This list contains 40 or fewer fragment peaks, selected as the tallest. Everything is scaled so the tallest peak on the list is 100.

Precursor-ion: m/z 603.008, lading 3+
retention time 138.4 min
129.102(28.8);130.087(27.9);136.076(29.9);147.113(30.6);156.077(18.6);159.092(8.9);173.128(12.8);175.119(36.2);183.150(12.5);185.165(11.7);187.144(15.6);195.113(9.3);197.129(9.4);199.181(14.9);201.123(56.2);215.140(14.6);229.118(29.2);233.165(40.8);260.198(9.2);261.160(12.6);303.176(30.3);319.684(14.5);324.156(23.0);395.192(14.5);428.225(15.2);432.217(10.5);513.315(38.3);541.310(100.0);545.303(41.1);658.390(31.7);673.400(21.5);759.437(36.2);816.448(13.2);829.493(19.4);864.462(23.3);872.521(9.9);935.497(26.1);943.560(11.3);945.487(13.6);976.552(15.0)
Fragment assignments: 175.119 (y1 +R), 303.176 (y2 +Q), 432.217 (y3 +E), 545.303 (y4 +I), 658.390 (y5 +I), 759.437 (y6 +T), 872.521 (y7 +L), 943.560 (y8 +A), 428.225 (b4), 541.310 (b5 +I), 319.684 (b6(2+) +P), 864.462 (b8 +PE), 935.497 (b9 +A), 156.077 (b3-H2O(2+)), 513.315 (a5), 187.144 (int. LT-CO), 195.113 (int. PP), 197.129 (int. LT-H2O), 215.140 (int. LT), 324.156 (int. PPE), 395.192 (int. PPEA)
Best candidate: RDGVIPPEALTIIEQR (confidence 99%)
PTMs: none; Chemical formula: C79H135N23O25; Monoisotopic mass: 1805.9999 Da; Bond coverage: 11 of 15

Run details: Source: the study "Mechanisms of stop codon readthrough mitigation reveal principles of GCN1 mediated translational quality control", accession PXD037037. Organisms in this study: Caenorhabditis elegans and Homo sapiens. Digestion was done with trypsin. Acquisition: HCD on Q Exactive HF.